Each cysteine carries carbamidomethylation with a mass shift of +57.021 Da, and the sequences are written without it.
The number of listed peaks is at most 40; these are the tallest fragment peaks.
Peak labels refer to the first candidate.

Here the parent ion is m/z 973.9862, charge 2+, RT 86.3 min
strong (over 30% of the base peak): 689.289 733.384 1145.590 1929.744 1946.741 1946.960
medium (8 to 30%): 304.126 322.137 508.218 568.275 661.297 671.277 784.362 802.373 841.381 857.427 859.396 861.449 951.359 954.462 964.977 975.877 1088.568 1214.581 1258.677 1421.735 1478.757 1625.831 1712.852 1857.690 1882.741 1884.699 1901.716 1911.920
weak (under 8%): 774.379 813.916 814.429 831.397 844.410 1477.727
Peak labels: y9 = 1088.568 | y10 = 1145.590 | y11 = 1258.677 | y12 = 1421.735 | y13 = 1478.757 | y14 = 1625.831 | y15 = 1712.852 | b3 = 322.137 | b6 = 689.289 | b7 = 802.373 | b8 = 859.396 | b3-H2O = 304.126 | b5-H2O = 508.218 | b6-H2O = 671.277 | b7-H2O = 784.362 | b8-H2O = 841.381 | a6 = 661.297 | a7 = 774.379 | a8 = 831.397 | precursor-H2O 2+ = 964.977 | precursor = 1946.960
Sequences that fit:
1) SFSFGYIGVNQPEFNIK, 0.90
Mods: none; Formula: C92H131N21O26; Bonds covered: 7 of 16; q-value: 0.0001; Protein: Uncharacterized protein (A0A8C1LYS0); Residues: 250-266; Observed mass: 1945.958 Da; Residues the ladder does not order: S1-F2, V9-K17

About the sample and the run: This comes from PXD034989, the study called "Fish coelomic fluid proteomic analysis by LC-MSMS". Protease for the digest: trypsin. The peptides were measured on timsTOF Pro.